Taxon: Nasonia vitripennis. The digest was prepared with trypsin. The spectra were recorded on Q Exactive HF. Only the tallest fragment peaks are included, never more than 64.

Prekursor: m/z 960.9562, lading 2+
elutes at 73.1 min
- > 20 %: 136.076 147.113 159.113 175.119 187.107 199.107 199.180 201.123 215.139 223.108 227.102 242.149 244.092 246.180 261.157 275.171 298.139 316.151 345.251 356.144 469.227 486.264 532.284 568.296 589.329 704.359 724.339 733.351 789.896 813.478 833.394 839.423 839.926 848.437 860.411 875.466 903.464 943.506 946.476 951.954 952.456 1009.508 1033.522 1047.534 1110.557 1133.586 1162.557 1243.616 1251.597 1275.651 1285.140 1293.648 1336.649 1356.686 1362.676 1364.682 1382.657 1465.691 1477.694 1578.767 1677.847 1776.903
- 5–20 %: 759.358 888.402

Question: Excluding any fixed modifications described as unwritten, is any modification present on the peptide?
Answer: None to report.

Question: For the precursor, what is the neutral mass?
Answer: 1919.898 Da [(m/z − 1.00728) × 2].

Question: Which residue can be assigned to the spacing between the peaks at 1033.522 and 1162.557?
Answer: The residue matching the gap of 129.035 is glutamate (E), residue mass 129.043.

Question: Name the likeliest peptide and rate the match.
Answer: DSLQDSLESLEDKADGAK (near certain, 99%)

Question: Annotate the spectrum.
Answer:
m/z 147.113: y1
m/z 201.123: y2-NH3
m/z 244.092: internal-ADG
m/z 275.171: y3
m/z 298.139: b3-H2O
m/z 316.151: b3
m/z 589.329: y6
m/z 704.359: y7
m/z 759.358: b7
m/z 833.394: y8
m/z 888.402: b8
m/z 946.476: y9
m/z 951.954: precursor-H2O++
m/z 952.456: precursor-NH3++
m/z 1033.522: y10
m/z 1162.557: y11
m/z 1275.651: y12
m/z 1362.676: y13
m/z 1477.694: y14

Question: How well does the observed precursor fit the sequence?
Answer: Calculation gives m/z 960.9553, hence an error of +1.0 ppm.